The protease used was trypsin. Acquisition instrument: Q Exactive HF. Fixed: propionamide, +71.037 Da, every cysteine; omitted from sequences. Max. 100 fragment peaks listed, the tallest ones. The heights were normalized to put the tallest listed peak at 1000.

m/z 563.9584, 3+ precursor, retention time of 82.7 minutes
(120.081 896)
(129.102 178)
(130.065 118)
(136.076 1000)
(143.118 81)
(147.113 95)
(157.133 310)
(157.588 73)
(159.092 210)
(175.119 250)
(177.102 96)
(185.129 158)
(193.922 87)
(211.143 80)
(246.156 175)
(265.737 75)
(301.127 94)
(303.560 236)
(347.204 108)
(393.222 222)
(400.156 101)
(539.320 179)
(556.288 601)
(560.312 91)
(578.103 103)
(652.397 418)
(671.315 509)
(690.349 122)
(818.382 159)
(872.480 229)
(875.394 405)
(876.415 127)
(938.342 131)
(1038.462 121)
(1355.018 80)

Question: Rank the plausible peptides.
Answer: KPLEALYGFDYFAR
Conf.: near certain, 99%
Next best: none

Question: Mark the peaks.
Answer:
136.076 → immonium Y
120.081 → immonium F
556.288 → y4+
671.315 → y5+
652.397 → b6+
875.394 → y7+
157.133 → int. AL-CO
175.119 → y1+
872.480 → b8+
393.222 → y3+
539.320 → b5+
246.156 → y2+
818.382 → y6+
185.129 → int. AL
1038.462 → y8+
211.143 → int. PL

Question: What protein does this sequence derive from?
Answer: Biphenyl hydrolase like (BPHL, F1MFG7), residues 203 to 216.

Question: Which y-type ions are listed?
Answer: y1, y2, y3, y4, y5, y6, y7 and y8.